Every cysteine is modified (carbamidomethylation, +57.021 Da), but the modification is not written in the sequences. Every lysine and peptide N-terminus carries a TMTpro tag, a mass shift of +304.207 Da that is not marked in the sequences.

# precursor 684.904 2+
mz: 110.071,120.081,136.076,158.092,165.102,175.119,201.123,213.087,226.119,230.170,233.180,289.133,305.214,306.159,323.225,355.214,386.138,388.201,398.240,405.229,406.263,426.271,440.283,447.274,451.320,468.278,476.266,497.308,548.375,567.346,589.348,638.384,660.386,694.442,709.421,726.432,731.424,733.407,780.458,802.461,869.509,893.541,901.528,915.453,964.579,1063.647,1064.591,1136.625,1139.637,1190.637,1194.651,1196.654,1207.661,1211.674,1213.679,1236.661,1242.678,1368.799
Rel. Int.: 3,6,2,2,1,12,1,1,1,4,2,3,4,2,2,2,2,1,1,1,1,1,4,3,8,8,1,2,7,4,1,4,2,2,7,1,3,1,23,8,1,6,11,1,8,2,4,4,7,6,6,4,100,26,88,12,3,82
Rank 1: YVAAALAVMR (confident)
Chemical formula: C56[13C]7H106N14[15N]2O15S
Bonds covered: 9 of 9
From protein: Rho guanine nucleotide exchange factor 9 (Arhgef9, Q9QX73)
Protein positions: 276-285
Taxon: Rattus norvegicus
Neutral mass: 1367.793 Da
Order not shown by the fragments: none
Identified fragments: 136.076 immonium Y | 158.092 y1-NH3 | 175.119 y1 | 289.133 y2-NH3 | 305.214 cleaved tag | 306.159 y2 | 388.201 y3-NH3 | 405.229 y3 | 440.283 a1 | 468.278 b1 | 476.266 y4 | 567.346 b2 | 589.348 y5 | 638.384 b3 | 660.386 y6 | 709.421 b4 | 731.424 y7 | 780.458 b5 | 802.461 y8 | 893.541 b6 | 901.528 y9 | 964.579 b7 | 1063.647 b8 | 1368.799 p

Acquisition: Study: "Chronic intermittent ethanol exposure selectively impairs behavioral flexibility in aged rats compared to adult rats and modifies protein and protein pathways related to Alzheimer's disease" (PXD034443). organism=Rattus norvegicus. The sample: material: hippocampus; time: young adult (8 weeks old at start); tmt mix: ethanol gavage and water gavage rats; fraction: 21. Protease for the digest: trypsin. MS instrument: Q Exactive HF.